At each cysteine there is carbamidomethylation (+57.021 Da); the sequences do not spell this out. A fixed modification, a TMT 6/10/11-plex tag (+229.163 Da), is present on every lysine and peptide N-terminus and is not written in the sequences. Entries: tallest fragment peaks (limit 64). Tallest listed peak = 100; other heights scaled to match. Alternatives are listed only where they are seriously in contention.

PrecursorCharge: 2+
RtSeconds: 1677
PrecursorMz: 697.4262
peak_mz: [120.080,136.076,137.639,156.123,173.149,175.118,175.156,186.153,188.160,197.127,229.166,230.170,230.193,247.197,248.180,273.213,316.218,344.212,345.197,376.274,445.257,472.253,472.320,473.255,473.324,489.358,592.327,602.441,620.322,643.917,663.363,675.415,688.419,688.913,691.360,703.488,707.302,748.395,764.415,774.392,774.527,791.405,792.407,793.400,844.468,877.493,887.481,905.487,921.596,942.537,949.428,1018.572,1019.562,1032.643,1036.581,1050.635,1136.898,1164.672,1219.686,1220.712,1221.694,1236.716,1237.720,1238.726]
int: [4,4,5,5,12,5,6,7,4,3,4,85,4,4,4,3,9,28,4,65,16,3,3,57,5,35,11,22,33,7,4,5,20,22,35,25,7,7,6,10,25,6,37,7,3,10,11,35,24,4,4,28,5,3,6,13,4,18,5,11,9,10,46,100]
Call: NEFATLLK
Confidence: confident, 99%
Formula: C59[13C]8H110N12[15N]2O17
Monoisotopic mass: 1392.8382 Da
Error: -0.3 ppm
Intensity explained: 66%
Bond coverage: 7 of 7
Taxon: Gallus gallus
Residues whose order the peaks leave open: none
Peak annotations: 376.274 y1; 489.358 y2; 602.441 y3; 703.488 y4; 774.527 y5; 921.596 y6; 1050.635 y7; 344.212 b1; 473.255 b2; 620.322 b3; 691.360 b4; 792.407 b5; 905.487 b6; 1018.572 b7; 774.392 b5-H2O; 887.481 b6-H2O; 316.218 a1; 445.257 a2; 592.327 a3; 663.363 a4; 764.415 a5; 877.493 a6; 688.419 precursor-H2O^2; 688.913 precursor-NH3^2; 120.080 F immonium; 230.170 intact tag
Likely co-fragmented peptide: MECGLEPVVQQDIAIR [z=3] - 175.118 y1; 472.320 y4; 707.302 b4; 942.537 y8; 949.428 b6

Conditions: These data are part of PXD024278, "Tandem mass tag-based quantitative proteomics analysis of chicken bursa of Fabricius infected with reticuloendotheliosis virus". Species: Gallus gallus. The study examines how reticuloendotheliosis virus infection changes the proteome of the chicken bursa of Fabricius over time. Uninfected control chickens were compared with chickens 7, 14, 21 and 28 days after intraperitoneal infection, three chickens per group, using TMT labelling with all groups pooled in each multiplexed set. Experimental condition: strain: specific-pathogen-free chicken; material: bursa of Fabricius; fraction: 8. For digestion, trypsin was used. The spectra come from Q Exactive Plus, and fragmentation was by HCD.